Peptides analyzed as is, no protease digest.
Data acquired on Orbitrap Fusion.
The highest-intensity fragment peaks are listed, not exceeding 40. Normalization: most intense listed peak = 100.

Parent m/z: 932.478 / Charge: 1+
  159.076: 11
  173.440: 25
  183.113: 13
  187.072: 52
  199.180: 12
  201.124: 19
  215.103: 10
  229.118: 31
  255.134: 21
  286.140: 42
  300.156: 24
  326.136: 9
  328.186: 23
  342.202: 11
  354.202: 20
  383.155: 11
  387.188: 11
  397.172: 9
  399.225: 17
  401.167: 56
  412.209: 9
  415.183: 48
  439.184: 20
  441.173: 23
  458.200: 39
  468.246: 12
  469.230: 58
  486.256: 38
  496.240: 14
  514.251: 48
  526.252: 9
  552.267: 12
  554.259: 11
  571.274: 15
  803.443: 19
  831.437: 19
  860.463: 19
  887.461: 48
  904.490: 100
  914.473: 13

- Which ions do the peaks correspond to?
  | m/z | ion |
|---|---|
| 187.072 | b2 +GE |
| 286.140 | b3 +V |
| 401.167 | b4 +D |
| 514.251 | b5 +L |
| 383.155 | b4-H2O |
| 496.240 | b5-H2O |
| 159.076 | a2 |
| 486.256 | a5 |
| 914.473 | parent-H2O |
| 328.186 | internal VDL |
| 342.202 | internal DLI |
| 399.225 | internal DLIG |

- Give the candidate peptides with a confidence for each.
  GEVDLIGMV
Posterior probability: 0.98